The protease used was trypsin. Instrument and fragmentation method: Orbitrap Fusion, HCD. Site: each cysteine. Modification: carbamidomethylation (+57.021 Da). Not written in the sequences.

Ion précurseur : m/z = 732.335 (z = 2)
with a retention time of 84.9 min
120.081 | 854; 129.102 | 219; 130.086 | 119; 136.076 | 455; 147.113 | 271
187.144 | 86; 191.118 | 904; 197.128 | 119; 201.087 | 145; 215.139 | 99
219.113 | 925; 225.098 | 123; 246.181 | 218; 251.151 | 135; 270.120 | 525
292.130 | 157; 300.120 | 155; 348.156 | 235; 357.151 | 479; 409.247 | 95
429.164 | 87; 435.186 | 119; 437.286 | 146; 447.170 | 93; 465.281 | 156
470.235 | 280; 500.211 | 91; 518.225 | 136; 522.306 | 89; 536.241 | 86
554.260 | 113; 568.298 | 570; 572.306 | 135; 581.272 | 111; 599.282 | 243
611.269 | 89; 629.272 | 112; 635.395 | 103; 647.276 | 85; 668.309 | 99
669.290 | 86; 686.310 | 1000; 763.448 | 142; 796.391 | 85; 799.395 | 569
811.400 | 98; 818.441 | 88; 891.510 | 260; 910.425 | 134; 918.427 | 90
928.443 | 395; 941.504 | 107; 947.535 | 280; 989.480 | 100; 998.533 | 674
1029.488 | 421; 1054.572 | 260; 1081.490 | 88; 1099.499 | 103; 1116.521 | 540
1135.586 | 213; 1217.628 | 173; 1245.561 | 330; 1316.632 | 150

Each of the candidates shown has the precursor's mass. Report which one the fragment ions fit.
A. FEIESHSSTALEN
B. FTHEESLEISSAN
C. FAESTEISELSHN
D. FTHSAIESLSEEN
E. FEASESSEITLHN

It's C: FAESTEISELSHN. Matches among the b and y ions: 0 for A, 0 for B, 14 for C, 0 for D and 6 for E.

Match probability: 99%
Annotation:
120.081: immonium F
191.118: a2
201.087: AE internal
219.113: b2
225.098: SH internal
270.120: y2
348.156: b3
357.151: y3
435.186: b4
447.170: ESTE internal
470.235: y4
518.225: b5-H2O
536.241: b5
581.272: y5-H2O
599.282: y5
647.276: b6-H2O
668.309: y6-H2O
669.290: y6-NH3
686.310: y6
799.395: y7
910.425: y8-H2O
928.443: y8
1029.488: y9
1099.499: y10-NH3
1116.521: y10
1245.561: y11